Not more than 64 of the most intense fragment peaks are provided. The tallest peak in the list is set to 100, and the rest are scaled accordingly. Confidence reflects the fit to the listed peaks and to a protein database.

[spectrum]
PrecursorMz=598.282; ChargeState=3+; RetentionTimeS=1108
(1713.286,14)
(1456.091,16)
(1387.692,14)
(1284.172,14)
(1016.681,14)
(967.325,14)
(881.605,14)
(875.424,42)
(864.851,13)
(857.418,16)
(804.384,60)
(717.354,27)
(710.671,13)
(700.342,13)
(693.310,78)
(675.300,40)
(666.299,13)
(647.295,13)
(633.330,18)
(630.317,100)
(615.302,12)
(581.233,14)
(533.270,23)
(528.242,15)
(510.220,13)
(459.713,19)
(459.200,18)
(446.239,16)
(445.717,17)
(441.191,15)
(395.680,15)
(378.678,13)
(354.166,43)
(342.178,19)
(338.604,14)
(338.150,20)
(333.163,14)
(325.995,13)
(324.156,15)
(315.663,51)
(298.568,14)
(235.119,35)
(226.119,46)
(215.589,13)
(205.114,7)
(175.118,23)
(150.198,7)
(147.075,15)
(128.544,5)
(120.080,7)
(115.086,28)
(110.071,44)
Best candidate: HPHSSFPQASSPSSPSR (99%)
Chemical formula: C76H113N25O26
Calculated mass: 1791.8289 Da
Bond coverage: 10 of 16
Neutral mass: 1791.824 Da
Order not fixed by the main ion series: H1-P2, H3-F6, S14-S16
Ion assignments: y1+ 175.118 | y4+ 446.239 | y5+ 533.270 | y6+ 630.317 | y6++ 315.663 | y7+ 717.354 | y8+ 804.384 | y9+ 875.424 | b2+ 235.119 | b6+ 693.310 | b7++ 395.680 | b8++ 459.713 | y3-NH3+ 342.178 | y9-H2O+ 857.418 | y12-H2O++ 615.302 | b3-H2O+ 354.166 | b4-H2O+ 441.191 | b6-H2O+ 675.300 | b6-H2O++ 338.150 | int PQ 226.119 | int HSSF 459.200 | immonium H 110.071 | immonium F 120.080

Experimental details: Conditions of this sample: run type: standard. Fragmentation | HCD. Sample: chemically synthesised peptides.